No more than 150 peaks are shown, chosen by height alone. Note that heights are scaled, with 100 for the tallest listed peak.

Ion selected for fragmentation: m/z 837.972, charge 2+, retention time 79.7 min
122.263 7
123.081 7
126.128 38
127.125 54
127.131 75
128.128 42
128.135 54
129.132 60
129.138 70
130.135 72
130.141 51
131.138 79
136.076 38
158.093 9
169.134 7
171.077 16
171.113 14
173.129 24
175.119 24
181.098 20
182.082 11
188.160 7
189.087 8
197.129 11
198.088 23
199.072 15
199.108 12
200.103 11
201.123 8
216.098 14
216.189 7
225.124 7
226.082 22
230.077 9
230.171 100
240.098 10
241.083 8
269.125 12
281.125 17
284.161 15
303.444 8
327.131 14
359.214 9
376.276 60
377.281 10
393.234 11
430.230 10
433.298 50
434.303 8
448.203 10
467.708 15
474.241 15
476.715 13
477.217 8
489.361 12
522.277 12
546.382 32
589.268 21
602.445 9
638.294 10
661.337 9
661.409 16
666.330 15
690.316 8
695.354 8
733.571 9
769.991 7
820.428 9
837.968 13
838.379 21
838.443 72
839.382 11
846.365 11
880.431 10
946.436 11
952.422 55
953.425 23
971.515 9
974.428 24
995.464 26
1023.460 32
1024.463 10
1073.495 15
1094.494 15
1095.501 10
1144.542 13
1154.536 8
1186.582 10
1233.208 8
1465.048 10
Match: (tmt)-EDDEQQVIIK(tmt)
Confidence: very strong, 99%
PTMs: a TMT 6/10/11-plex tag on the N-terminus and a TMT 6/10/11-plex tag on K10; Chemical formula: C67[13C]8H125N15[15N]2O25; Theoretical neutral mass: 1673.9242 Da; Bond coverage: 8 of 9; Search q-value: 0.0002; Protein: DmX-like protein 2 (Dmxl2, Q8BPN8); Position in protein: 1821-1830; Observed mass: 1673.929 Da
Matched peaks: 376.276 -> y1; 489.361 -> y2; 602.445 -> y3; 359.214 -> b1; 474.241 -> b2; 589.268 -> b3; 846.365 -> b5; 974.428 -> b6; 1073.495 -> b7; 1186.582 -> b8; 946.436 -> a6; 837.968 -> prec++; 230.171 -> intact tag; 126.128 -> reporter; 127.125 -> reporter; 127.131 -> reporter; 128.128 -> reporter; 128.135 -> reporter; 129.132 -> reporter; 129.138 -> reporter; 130.135 -> reporter; 130.141 -> reporter; 131.138 -> reporter; 377.281 -> y1 isotope

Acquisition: The sample was sourced from Mus musculus. Triton X-100 insoluble spinal cord fraction, EasyPep trypsin/Lys-C digestion, TMT labelling, pooled, high-pH reversed-phase fractionation into 8 fractions, 135 min nanoLC gradient, Orbitrap Fusion Lumos, MS2 at 50k resolution. Conditions of this sample: material: spinal cord, Triton X-100 insoluble fraction; extract: 0.5% Triton X-100 insoluble fraction. Proteins were digested with trypsin. Instrument of acquisition: Orbitrap Fusion Lumos.